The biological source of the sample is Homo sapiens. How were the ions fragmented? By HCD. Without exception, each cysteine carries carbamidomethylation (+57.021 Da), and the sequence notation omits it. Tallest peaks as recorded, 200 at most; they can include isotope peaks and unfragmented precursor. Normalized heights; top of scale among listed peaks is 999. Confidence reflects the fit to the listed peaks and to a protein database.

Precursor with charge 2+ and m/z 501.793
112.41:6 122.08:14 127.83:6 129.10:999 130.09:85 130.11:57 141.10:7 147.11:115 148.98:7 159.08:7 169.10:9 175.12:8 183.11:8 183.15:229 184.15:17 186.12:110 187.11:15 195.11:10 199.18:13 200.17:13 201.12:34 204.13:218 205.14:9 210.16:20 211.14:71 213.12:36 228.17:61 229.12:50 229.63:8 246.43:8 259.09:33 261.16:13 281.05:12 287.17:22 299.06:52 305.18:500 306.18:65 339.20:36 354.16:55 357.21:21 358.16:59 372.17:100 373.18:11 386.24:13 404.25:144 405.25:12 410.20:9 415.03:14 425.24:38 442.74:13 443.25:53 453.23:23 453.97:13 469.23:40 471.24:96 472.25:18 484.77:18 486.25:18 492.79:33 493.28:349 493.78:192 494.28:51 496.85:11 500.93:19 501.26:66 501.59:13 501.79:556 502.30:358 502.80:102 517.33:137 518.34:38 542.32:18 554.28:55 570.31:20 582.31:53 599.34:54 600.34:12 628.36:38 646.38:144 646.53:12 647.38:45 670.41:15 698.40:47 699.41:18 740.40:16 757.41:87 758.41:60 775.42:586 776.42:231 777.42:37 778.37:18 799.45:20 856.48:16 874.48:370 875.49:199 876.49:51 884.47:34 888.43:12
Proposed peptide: KVEELVTGK [high]
Molecular formula: C44H79N11O15
Protein: Ankyrin repeat domain-containing protein 1 (ANKRD1, Q15327)
Residues: 5-13
Species: Homo sapiens
Observed mass: 1001.571 Da
Interpreted peaks:
129.10	y1-H2O
130.09	y1-NH3
130.11	y1-H2O M+1
147.11	y1
159.08	internal TG
183.11	internal VT-H2O
186.12	y2-H2O
187.11	y2-NH3
200.17	a2
201.12	internal VT
204.13	y2
205.14	y2 M+1
210.16	b2-H2O
211.14	b2-NH3
228.17	b2
229.12	internal VE
259.09	internal EE
287.17	y3-H2O
305.18	y3
306.18	y3 M+1
339.20	b3-H2O
354.16	internal EEL-H2O
357.21	b3
358.16	internal VEE
372.17	internal EEL
373.18	internal EEL M+1
386.24	y4-H2O
404.25	y4
405.25	y4 M+1
443.25	internal ELVT
469.23	b4-NH3
471.24	internal VEEL
472.25	internal VEEL M+1
486.25	b4
492.79	parent-H2O++
493.28	parent-NH3++
493.78	parent-NH3++ M+1
494.28	parent-NH3++ M+2
501.79	parent++
502.30	parent++ M+1
502.80	parent++ M+2
517.33	y5
518.34	y5 M+1
582.31	b5-NH3
599.34	b5
600.34	b5 M+1
628.36	y6-H2O
646.38	y6
647.38	y6 M+1
670.41	a6
698.40	b6
699.41	b6 M+1
757.41	y7-H2O
758.41	y7-H2O M+1
775.42	y7
776.42	y7 M+1
777.42	y7 M+2
799.45	b7
856.48	b8
874.48	y8
875.49	y8 M+1
876.49	y8 M+2